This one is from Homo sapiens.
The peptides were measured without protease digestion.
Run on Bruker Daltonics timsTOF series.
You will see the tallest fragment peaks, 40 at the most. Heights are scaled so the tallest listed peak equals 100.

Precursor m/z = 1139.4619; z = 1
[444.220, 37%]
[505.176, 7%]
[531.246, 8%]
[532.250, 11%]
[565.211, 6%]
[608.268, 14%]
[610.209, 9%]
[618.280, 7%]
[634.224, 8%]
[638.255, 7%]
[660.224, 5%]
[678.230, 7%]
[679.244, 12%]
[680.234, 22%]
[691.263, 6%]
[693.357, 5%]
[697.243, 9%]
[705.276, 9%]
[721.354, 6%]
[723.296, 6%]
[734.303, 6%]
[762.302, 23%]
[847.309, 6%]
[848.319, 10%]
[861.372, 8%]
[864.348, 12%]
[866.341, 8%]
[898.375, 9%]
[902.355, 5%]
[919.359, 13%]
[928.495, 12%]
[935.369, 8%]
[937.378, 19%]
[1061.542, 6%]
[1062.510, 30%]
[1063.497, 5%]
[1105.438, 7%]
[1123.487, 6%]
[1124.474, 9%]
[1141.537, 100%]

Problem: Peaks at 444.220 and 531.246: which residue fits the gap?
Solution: For a gap of 87.026, the match is serine (S), with residue mass 87.032.

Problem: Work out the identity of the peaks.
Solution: 444.220: y4, 531.246: y5, 618.280: y6, 864.348: b8, 935.369: b9, 678.230: b6-H2O, 847.309: b8-NH3

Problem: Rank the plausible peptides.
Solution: NEYDSSPAAW (almost certain)

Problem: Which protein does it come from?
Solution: ATP-dependent DNA helicase Q1 (RECQL, P46063), residues 59 to 68.